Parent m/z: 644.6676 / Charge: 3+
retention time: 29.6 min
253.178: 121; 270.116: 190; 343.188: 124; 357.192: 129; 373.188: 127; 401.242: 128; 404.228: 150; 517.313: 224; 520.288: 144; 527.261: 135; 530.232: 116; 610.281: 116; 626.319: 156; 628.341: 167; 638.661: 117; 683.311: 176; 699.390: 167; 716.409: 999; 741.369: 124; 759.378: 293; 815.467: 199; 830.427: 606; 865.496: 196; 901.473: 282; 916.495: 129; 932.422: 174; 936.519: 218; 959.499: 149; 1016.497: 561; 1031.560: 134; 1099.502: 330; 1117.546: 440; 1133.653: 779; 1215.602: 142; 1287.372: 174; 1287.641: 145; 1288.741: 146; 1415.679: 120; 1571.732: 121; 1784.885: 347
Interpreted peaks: 716.409 y6; 830.427 b7; 1016.497 b9; 1117.546 b10; 1099.502 b10-H2O; 759.378 b6; 901.473 b8; 517.313 y4; 815.467 y7; 699.390 y6-NH3; 628.341 y5-NH3; 404.228 y3; 1287.641 b12; 1031.560 y9; 741.369 b6-H2O; 1415.679 b13; 638.661 p-H2O^3
Match: DLRSWTAADTVAQITQR, confident
Modifications: none
Elemental formula: C82H134N26O28
Source protein: HLA class I histocompatibility antigen, alpha chain F (HLA-F, P30511)
Position in protein: 150-166
Taxon: Homo sapiens
Precursor neutral mass: 1930.981 Da

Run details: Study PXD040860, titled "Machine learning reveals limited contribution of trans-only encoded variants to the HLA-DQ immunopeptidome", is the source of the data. The sample was prepared from Homo sapiens. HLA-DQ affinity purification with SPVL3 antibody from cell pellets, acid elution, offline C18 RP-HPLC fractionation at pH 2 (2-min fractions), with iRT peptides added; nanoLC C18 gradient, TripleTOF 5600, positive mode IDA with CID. The sample: run type: fraction series; strain: IHW09052; material: HLA-homozygous B lymphoblastoid cells; medium: RPMI with 15% fetal bovine serum and sodium pyruvate; extract: HLA-DQ-bound peptides (SPVL3 antibody affinity eluate); fraction: RP-HPLC fraction 22. Note that the peptides were measured with no protease digestion. Data were collected on TripleTOF 5600.